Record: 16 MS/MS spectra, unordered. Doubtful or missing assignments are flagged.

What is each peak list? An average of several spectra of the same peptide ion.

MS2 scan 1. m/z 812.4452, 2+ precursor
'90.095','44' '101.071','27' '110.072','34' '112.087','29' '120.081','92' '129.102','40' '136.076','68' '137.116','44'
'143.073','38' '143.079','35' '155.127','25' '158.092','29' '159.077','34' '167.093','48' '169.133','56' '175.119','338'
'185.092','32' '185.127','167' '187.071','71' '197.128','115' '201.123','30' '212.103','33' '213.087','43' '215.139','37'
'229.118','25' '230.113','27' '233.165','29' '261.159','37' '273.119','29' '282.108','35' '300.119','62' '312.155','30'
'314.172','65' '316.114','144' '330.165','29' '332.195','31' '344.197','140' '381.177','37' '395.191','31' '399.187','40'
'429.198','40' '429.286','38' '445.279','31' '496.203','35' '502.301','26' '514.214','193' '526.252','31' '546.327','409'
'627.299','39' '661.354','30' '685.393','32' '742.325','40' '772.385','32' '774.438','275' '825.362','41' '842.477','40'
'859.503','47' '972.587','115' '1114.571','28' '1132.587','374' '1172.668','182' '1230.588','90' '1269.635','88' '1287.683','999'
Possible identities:
  EAK[Label:13C(6)15N(2)]DAEIPVFLLDR (90%)
Calculated monoisotopic mass: 1622.8759 Da
Source protein: Galactofuranose-binding protein YtfQ (ytfQ, P39325)
Residues: 99-112
Peak labels: 175.119: y1+ | 859.503: y7+ | 972.587: y8+ | 1172.668: y10+ | 1287.683: y11+ | 158.092: y1-NH3+ | 273.119: y2-NH3+ | 842.477: y7-NH3+ | 314.172: AEI internal | 316.114: DAE internal | 344.197: PVF internal | 429.198: DAEI internal | 685.393: PVFLLD internal | 112.087: imm R-NH3 | 120.081: imm F

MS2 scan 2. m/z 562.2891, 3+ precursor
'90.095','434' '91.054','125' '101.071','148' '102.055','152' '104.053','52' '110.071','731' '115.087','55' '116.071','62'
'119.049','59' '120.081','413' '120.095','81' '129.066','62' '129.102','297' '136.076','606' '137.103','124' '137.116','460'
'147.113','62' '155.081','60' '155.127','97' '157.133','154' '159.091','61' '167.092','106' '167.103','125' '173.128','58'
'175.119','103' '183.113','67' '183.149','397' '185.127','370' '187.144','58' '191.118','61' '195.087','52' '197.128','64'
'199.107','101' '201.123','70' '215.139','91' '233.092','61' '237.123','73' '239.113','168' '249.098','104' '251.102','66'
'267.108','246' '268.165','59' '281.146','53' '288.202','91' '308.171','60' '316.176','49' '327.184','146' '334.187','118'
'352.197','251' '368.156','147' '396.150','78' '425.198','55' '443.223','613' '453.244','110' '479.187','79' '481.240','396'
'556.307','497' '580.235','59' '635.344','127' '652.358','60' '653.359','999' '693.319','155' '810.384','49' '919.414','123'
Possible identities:
  ITHEPDPEIPLGSNR[Label:13C(6)15N(4)] (99%)
Calculated monoisotopic mass: 1683.8456 Da
Source protein: Inner membrane protein YagU (yagU, P0AAA1)
Residues: 190-204
Peak labels: 185.127: y1+ | 443.223: y4+ | 556.307: y5+ | 653.359: y6+ | 327.184: y6++ | 215.139: b2+ | 352.197: b3+ | 481.240: b4+ | 693.319: b6+ | 919.414: b8+ | 635.344: y6-H2O+ | 197.128: b2-H2O+ | 334.187: b3-H2O+ | 187.144: a2+ | 453.244: a4+ | 239.113: TH internal | 249.098: HE-H2O internal | 267.108: HE internal | 268.165: PLG internal | 368.156: THE internal | 479.187: HEPD internal | 102.055: imm E | 110.071: imm H

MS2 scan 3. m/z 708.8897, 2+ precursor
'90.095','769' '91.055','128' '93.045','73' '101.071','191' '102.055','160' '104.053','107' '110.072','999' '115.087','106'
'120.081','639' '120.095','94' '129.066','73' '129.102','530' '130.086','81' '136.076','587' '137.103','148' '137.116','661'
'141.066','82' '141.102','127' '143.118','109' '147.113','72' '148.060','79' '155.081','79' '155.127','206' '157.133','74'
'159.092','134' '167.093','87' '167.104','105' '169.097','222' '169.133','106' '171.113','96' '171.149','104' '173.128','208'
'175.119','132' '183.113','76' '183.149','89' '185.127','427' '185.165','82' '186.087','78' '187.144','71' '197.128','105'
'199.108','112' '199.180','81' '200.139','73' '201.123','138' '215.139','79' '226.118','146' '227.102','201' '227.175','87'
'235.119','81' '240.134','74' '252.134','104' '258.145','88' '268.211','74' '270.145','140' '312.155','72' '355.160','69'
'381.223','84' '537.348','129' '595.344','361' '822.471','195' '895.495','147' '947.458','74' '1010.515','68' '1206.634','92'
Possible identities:
  LPPVDVETQPGVR[Label:13C(6)15N(4)] (90%)
Calculated monoisotopic mass: 1415.7648 Da
Source protein: Histidinol dehydrogenase (hisD, P06988)
Residues: 104-116
Peak labels: 185.127: y1+ | 895.495: y8+ | 1010.515: y9+ | 1206.634: y11+ | 183.149: a2+ | 101.071: imm Q | 102.055: imm E

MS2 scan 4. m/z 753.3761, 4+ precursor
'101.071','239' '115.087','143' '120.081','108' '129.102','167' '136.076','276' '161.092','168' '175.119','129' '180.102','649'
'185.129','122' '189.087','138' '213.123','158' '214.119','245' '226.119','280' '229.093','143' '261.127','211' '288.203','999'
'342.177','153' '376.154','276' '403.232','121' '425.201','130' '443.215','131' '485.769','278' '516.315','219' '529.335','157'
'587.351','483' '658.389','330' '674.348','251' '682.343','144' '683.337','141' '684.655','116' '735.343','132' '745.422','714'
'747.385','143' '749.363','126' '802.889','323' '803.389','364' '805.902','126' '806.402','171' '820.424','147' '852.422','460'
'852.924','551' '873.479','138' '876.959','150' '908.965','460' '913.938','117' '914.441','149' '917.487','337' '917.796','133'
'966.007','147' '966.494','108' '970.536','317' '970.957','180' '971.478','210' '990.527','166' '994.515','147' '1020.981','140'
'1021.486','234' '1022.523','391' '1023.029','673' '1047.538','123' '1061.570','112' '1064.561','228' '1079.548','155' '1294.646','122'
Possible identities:
  LM[Oxidation]DLSINK[Dioxidation]NWIDKEEYPQSAAIDLR (99%)
Calculated monoisotopic mass: 3009.4754 Da
Peak labels: 175.119: y1+ | 288.203: y2+ | 403.232: y3+ | 516.315: y4+ | 587.351: y5+ | 658.389: y6+ | 745.422: y7+ | 873.479: y8+ | 970.536: y9+ | 485.769: y9++ | 683.337: y17+++ | 261.127: b2+ | 376.154: b3+ | 1020.981: b16++ | 101.071: imm Q | 136.076: imm Y | 1021.486: b16++ iso1

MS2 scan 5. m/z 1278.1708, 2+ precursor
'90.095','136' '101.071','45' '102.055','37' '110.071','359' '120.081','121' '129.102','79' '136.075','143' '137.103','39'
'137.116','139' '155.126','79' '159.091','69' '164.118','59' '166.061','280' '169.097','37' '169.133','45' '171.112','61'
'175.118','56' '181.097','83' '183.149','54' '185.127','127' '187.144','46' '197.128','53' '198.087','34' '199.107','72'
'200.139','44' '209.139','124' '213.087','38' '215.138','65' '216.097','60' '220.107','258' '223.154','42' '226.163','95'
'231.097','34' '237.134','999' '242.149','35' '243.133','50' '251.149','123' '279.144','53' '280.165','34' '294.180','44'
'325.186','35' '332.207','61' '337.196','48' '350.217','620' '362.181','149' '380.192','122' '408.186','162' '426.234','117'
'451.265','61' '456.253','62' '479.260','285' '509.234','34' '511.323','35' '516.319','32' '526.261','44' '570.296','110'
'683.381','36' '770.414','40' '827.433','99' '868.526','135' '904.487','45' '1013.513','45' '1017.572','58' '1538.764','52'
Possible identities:
  VHLEPTINLPLSNNWGSINTEAK[Label:13C(6)15N(2)] (99%)
Calculated monoisotopic mass: 2554.3271 Da
Source protein: LPS-assembly protein LptD (lptD, P31554)
Residues: 430-452
Peak labels: 155.126: y1+ | 226.163: y2+ | 456.253: y4+ | 570.296: y5+ | 683.381: y6+ | 770.414: y7+ | 827.433: y8+ | 1013.513: y9+ | 1538.764: y14+ | 237.134: b2+ | 350.217: b3+ | 479.260: b4+ | 904.487: b8+ | 1017.572: b9+ | 137.116: y1-H2O+ | 337.196: y3-H2O+ | 332.207: b3-H2O+ | 209.139: a2+ | 451.265: a4+ | 171.112: PT-CO internal | 181.097: PT-H2O internal | 187.144: TI-CO internal | 197.128: TI-H2O internal | 198.087: NT-H2O internal | 199.107: PT internal | 213.087: TE-H2O internal | 215.138: TI internal | 216.097: NT internal | 223.154: HL-CO internal | 231.097: TE internal | 243.133: LE internal | 251.149: HL internal | 325.186: NLP internal | 362.181: HLE-H2O internal | 380.192: HLE internal | 426.234: PTIN internal | 526.261: PLSNN internal | 102.055: imm E | 110.071: imm H | 159.091: imm W

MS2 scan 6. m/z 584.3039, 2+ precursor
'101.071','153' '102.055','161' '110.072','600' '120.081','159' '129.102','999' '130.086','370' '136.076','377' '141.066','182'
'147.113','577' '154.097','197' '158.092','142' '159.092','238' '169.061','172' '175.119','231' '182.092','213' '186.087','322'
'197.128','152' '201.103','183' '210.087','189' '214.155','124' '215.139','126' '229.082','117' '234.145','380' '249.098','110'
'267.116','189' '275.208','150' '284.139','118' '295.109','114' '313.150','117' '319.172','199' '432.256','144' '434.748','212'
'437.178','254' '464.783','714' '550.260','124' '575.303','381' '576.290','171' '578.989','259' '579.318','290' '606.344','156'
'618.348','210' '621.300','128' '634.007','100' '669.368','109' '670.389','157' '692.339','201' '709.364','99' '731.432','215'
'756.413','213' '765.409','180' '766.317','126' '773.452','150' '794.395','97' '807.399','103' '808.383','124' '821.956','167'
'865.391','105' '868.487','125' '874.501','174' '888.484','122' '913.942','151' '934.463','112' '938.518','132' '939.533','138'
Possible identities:
  [Acetyl]-DAAHLAALESK (99%)
Calculated monoisotopic mass: 1166.5932 Da
Source protein: Phosphoribosylformylglycinamidine synthase (purL, P15254)
Residues: 1205-1215
Peak labels: 147.113: y1+ | 234.145: y2+ | 618.348: y6+ | 731.432: y7+ | 868.487: y8+ | 434.748: y8++ | 939.533: y9+ | 229.082: b2+ | 437.178: b4+ | 550.260: b5+ | 621.300: b6+ | 692.339: b7+ | 934.463: b9+ | 129.102: y1-H2O+ | 130.086: y1-NH3+ | 575.303: precursor-H2O++ | 102.055: imm E | 110.072: imm H

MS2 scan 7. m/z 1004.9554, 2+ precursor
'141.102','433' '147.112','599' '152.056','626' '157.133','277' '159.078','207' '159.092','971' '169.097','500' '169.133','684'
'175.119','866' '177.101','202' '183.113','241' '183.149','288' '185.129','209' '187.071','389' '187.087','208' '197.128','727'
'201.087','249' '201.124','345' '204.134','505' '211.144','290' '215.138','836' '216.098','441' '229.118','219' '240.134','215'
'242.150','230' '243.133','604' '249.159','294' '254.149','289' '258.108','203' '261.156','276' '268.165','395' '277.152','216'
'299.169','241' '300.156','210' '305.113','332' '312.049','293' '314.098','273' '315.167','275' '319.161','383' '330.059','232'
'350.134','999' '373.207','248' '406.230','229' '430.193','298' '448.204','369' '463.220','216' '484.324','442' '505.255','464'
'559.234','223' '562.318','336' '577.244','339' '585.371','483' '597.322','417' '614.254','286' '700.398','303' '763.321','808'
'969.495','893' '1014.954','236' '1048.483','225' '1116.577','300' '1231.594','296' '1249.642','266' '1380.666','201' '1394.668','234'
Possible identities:
  DAYLANAQNWVWEEDGK (99%)
Calculated monoisotopic mass: 2007.8963 Da
Source protein: Peptidyl-lysine N-acetyltransferase YiaC (yiaC, P37664)
Residues: 42-58
Peak labels: 147.112: y1+ | 204.134: y2+ | 319.161: y3+ | 448.204: y4+ | 577.244: y5+ | 763.321: y6+ | 1048.483: y8+ | 187.071: b2+ | 350.134: b3+ | 463.220: b4+ | 430.193: y4-H2O+ | 559.234: y5-H2O+ | 159.078: a2+ | 299.169: LAN internal | 159.092: imm W

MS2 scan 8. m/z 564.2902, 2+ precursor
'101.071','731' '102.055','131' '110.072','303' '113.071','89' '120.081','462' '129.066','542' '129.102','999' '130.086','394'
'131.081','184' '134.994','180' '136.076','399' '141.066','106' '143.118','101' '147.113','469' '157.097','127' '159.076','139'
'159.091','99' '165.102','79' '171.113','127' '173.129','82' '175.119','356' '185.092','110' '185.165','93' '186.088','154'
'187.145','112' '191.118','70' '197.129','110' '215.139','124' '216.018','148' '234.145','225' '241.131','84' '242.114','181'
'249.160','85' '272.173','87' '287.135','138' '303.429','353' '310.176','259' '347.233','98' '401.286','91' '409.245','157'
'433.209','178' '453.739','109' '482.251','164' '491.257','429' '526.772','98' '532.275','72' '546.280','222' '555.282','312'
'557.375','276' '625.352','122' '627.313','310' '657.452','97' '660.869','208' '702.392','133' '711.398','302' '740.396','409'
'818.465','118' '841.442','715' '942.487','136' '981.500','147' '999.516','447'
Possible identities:
  GAGTTLW[Dioxidation]VYK (99%)
Calculated monoisotopic mass: 1126.5659 Da
Peak labels: 147.113: y1+ | 310.176: y2+ | 409.245: y3+ | 627.313: y4+ | 740.396: y5+ | 841.442: y6+ | 942.487: y7+ | 999.516: y8+ | 129.066: b2+ | 186.088: b3+ | 287.135: b4+ | 129.102: y1-H2O+ | 130.086: y1-NH3+ | 491.257: y8-H2O++ | 526.772: y9-H2O++ | 101.071: a2+ | 555.282: precursor-H2O++ | 131.081: GT-CO internal | 141.066: GT-H2O internal | 159.076: GT internal | 187.145: TL-CO internal | 197.129: TL-H2O internal | 215.139: TL internal | 433.209: TLW[Dioxidation] internal | 532.275: TLW[Dioxidation]V internal | 136.076: imm Y | 159.091: imm W

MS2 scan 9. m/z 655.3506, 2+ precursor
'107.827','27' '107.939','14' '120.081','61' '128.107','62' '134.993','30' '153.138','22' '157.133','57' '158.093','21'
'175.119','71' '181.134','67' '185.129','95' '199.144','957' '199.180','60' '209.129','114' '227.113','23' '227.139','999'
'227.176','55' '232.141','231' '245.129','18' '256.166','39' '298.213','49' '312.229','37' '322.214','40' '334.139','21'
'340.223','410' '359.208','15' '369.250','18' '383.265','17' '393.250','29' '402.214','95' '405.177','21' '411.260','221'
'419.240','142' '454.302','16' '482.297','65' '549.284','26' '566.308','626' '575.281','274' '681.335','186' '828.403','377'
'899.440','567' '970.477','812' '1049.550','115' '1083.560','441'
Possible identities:
  [Acetyl]-ALLAAFDFPFR (99%)
Calculated monoisotopic mass: 1308.6867 Da
Source protein: Large ribosomal subunit protein uL5 (rplE, P62399)
Residues: 168-178
Peak labels: 175.119: y1+ | 419.240: y3+ | 566.308: y4+ | 681.335: y5+ | 828.403: y6+ | 899.440: y7+ | 970.477: y8+ | 1083.560: y9+ | 227.139: b2+ | 340.223: b3+ | 411.260: b4+ | 482.297: b5+ | 158.093: y1-NH3+ | 402.214: y3-NH3+ | 549.284: y4-NH3+ | 209.129: b2-H2O+ | 322.214: b3-H2O+ | 393.250: b4-H2O+ | 199.144: a2+ | 312.229: a3+ | 383.265: a4+ | 454.302: a5+ | 157.133: LA-CO internal | 185.129: LA internal | 199.180: LL-CO internal | 227.176: LL internal | 245.129: FP internal | 256.166: LAA internal | 298.213: LLA internal | 334.139: AFD internal | 369.250: LLAA internal | 405.177: AAFD internal | 120.081: imm F

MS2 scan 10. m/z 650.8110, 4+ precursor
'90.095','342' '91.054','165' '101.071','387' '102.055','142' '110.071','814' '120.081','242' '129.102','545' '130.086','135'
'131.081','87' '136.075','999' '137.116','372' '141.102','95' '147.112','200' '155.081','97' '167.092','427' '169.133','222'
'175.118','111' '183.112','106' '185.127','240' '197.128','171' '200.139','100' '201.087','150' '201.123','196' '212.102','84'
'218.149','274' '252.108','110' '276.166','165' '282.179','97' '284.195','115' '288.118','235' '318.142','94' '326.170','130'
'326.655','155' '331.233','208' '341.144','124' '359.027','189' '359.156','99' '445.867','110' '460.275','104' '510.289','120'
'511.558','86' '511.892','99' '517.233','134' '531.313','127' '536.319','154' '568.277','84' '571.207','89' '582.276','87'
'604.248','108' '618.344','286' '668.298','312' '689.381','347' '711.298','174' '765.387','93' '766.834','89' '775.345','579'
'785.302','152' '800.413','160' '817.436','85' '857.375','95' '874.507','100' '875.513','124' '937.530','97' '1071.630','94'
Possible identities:
  KAEEH[Carbamidomethyl]ISSSHGDVDYAQASAELAK (60%)
  KAEE[Carbamidomethyl]HISSSHGDVDYAQASAELAK (15%)
  KAE[Carbamidomethyl]EHISSSHGDVDYAQASAELAK (15%)
  K[Carbamidomethyl]AEEHISSSHGDVDYAQASAELAK (5%)
Source protein: ATP synthase epsilon chain (atpC, P0A6E6)
Residues: 101-124
Peak labels, taking the likeliest candidate: 147.112: y1+ | 218.149: y2+ | 331.233: y3+ | 460.275: y4+ | 531.313: y5+ | 618.344: y6+ | 689.381: y7+ | 817.436: y8+ | 200.139: b2+ | 326.655: b5++ | 765.387: b6+ | 582.276: b10++ | 668.298: b12++ | 445.867: b12+++ | 775.345: b14++ | 517.233: b14+++ | 129.102: y1-H2O+ | 130.086: y1-NH3+ | 201.123: y2-NH3+ | 800.413: y8-NH3+ | 183.112: b2-NH3+ | 318.142: b5-NH3++ | 766.834: b14-NH3++ | 185.127: LA internal | 201.087: AE internal | 288.118: SAE internal | 359.156: ASAE internal | 101.071: imm Q | 102.055: imm E | 110.071: imm H | 136.075: imm Y

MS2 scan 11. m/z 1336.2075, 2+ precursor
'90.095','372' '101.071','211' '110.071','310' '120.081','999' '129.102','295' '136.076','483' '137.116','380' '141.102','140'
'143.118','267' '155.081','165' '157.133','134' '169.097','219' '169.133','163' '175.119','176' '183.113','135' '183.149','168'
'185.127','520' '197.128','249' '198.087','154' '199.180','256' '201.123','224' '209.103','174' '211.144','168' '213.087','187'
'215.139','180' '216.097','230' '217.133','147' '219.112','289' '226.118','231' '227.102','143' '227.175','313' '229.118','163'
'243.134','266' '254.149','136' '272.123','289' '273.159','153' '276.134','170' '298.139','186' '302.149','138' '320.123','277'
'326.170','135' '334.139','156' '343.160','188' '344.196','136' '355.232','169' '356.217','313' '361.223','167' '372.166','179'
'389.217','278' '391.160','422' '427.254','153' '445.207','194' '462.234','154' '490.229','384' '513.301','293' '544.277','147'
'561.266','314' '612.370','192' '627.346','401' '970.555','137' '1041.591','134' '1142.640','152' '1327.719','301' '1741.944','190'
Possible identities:
  VGDFAVAVGNPFGLGQTATSGIVSALGR[Label:13C(6)15N(4)] (90%)
Calculated monoisotopic mass: 2670.4005 Da
Source protein: Periplasmic pH-dependent serine endoprotease DegQ (degQ, P39099)
Residues: 164-191
Peak labels: 185.127: y1+ | 355.232: y3+ | 513.301: y5+ | 612.370: y6+ | 970.555: y10+ | 1041.591: y11+ | 1142.640: y12+ | 1327.719: y14+ | 1741.944: y18+ | 272.123: b3+ | 490.229: b5+ | 129.102: a2+ | 462.234: a5+ | 302.149: PFG internal | 320.123: GDF internal | 334.139: DFA internal | 389.217: FAVA internal | 391.160: GDFA internal | 101.071: imm Q | 120.081: imm F

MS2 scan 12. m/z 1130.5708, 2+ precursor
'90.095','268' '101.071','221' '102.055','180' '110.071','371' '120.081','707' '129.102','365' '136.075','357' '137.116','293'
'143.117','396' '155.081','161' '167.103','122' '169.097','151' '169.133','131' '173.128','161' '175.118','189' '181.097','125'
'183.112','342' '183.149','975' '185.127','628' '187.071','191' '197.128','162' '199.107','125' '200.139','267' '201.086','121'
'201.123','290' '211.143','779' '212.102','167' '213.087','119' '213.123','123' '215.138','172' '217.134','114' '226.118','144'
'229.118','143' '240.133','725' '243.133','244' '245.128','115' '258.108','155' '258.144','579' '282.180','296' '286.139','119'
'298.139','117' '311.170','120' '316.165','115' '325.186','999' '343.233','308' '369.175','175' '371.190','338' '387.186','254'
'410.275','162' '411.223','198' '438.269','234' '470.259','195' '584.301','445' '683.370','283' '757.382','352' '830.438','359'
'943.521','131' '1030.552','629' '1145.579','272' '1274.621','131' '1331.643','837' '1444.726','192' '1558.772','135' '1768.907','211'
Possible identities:
  LSGLEPLNIGEDSLF[Deamidated]VN[Deamidated]VGER (35%)
  LSGLEPLN[Deamidated]IGEDSLF[Deamidated]VNVGER (25%)
  ITKGEDLREQGYMGLHTVGR (10%)
Peak labels, taking the likeliest candidate: 175.118: y1+ | 1030.552: y19++ | 201.123: b2+ | 258.144: b3+ | 183.112: b2-H2O+ | 240.133: b3-H2O+ | 173.128: a2+ | 102.055: imm E | 120.081: imm F

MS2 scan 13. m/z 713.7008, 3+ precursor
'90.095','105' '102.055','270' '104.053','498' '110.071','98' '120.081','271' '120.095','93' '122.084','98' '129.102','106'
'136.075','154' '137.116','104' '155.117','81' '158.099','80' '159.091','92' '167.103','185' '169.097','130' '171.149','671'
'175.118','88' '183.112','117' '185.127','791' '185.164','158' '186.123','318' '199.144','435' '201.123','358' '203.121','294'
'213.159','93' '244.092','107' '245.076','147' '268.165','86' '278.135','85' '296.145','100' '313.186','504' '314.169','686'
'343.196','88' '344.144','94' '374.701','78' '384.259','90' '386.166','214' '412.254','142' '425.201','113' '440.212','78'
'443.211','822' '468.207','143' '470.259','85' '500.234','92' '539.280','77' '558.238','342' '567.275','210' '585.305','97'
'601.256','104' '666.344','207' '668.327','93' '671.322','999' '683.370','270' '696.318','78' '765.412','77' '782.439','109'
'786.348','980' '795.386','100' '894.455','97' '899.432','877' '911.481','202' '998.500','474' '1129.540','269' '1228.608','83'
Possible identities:
  VVNVGDVVEVMVLDIDEER[Label:13C(6)15N(4)] (99%)
Calculated monoisotopic mass: 2138.0805 Da
Source protein: Small ribosomal subunit protein bS1 (rpsA, P0AG67)
Residues: 321-339
Peak labels: 185.127: y1+ | 314.169: y2+ | 443.211: y3+ | 558.238: y4+ | 671.322: y5+ | 786.348: y6+ | 899.432: y7+ | 998.500: y8+ | 1129.540: y9+ | 1228.608: y10+ | 199.144: b2+ | 313.186: b3+ | 412.254: b4+ | 683.370: b7+ | 782.439: b8+ | 911.481: b9+ | 425.201: y3-H2O+ | 567.275: b6-NH3+ | 666.344: b7-NH3+ | 765.412: b8-NH3+ | 894.455: b9-NH3+ | 171.149: a2+ | 384.259: a4+ | 185.164: VL-CO internal | 213.159: VL internal | 245.076: DE internal | 344.144: DID internal | 386.166: NVGD internal | 102.055: imm E | 104.053: imm M

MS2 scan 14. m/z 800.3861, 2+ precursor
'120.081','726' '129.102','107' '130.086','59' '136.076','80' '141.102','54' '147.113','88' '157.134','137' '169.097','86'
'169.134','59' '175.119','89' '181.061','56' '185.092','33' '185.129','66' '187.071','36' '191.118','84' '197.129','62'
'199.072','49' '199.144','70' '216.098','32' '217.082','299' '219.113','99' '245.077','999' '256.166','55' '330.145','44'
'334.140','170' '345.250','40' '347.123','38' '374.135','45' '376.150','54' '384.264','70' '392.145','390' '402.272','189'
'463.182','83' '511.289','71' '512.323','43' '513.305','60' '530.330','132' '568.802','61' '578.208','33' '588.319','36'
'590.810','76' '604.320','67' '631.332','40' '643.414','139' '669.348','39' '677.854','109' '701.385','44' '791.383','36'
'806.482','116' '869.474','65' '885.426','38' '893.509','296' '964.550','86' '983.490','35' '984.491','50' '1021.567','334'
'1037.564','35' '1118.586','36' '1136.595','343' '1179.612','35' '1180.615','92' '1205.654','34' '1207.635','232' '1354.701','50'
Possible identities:
  DEFADGASYLQGK[Propionamide]K (90%)
Calculated monoisotopic mass: 1598.7577 Da
Source protein: Ketol-acid reductoisomerase (NADP(+)) (ilvC, P05793)
Residues: 26-39
Peak labels: 147.113: y1+ | 245.077: b2+ | 392.145: b3+ | 463.182: b4+ | 578.208: b5+ | 129.102: y1-H2O+ | 130.086: y1-NH3+ | 669.348: y12-H2O++ | 374.135: b3-H2O+ | 217.082: a2+ | 791.383: precursor-H2O++ | 216.098: GAS internal | 334.140: FAD internal | 120.081: imm F | 136.076: imm Y

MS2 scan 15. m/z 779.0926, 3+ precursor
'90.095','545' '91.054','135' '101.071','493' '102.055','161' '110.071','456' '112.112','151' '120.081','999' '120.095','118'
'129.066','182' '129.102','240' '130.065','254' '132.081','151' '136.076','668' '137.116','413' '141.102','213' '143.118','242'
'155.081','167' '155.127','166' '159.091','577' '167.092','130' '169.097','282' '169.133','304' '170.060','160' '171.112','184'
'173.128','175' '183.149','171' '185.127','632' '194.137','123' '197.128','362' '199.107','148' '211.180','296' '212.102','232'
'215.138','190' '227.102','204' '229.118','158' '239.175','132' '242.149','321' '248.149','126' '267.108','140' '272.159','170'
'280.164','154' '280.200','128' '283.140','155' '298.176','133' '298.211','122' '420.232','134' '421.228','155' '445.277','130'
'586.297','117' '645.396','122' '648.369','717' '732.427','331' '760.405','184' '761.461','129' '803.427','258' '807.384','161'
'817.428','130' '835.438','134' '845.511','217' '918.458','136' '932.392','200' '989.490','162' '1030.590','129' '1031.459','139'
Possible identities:
  R[Label:13C(6)15N(4)]LPGVDITQNGGSGQLSSIFIR[Label:13C(6)15N(4)] (90%)
Calculated monoisotopic mass: 2334.2559 Da
Source protein: Vitamin B12 transporter BtuB (btuB, P06129)
Residues: 68-89
Peak labels: 185.127: y1+ | 298.211: y2+ | 445.277: y3+ | 645.396: y5+ | 732.427: y6+ | 845.511: y7+ | 1030.590: y9+ | 280.200: b2+ | 648.369: b6+ | 101.071: imm Q | 120.081: imm F

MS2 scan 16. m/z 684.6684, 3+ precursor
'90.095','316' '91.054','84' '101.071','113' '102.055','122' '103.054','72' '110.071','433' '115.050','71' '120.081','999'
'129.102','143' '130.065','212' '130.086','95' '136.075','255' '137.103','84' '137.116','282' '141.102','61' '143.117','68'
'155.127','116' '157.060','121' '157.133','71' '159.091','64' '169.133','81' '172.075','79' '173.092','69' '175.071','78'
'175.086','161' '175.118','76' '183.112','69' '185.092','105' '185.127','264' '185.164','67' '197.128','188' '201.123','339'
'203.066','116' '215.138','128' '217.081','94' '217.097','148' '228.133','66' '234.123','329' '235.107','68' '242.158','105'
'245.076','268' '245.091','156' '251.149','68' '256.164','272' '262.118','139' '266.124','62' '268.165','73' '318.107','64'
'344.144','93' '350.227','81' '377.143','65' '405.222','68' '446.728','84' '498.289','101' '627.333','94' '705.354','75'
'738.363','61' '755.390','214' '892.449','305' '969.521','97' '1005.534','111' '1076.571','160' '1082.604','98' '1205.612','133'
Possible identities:
  NFDIDELEALHQELEAR[Label:13C(6)15N(4)] (99%)
Calculated monoisotopic mass: 2050.9835 Da
Source protein: Chromosome partition protein MukB (mukB, P22523)
Residues: 549-565
Peak labels: 185.127: y1+ | 256.164: y2+ | 498.289: y4+ | 627.333: y5+ | 755.390: y6+ | 892.449: y7+ | 446.728: y7++ | 1005.534: y8+ | 1076.571: y9+ | 1205.612: y10+ | 262.118: b2+ | 377.143: b3+ | 738.363: y6-NH3+ | 245.091: b2-NH3+ | 234.123: a2+ | 217.081: DE-CO internal | 245.076: DE internal | 251.149: LH internal | 266.124: HQ internal | 344.144: DID internal | 101.071: imm Q | 102.055: imm E | 110.071: imm H | 120.081: imm F

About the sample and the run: Species sampled: Escherichia coli. Dissociation method: HCD.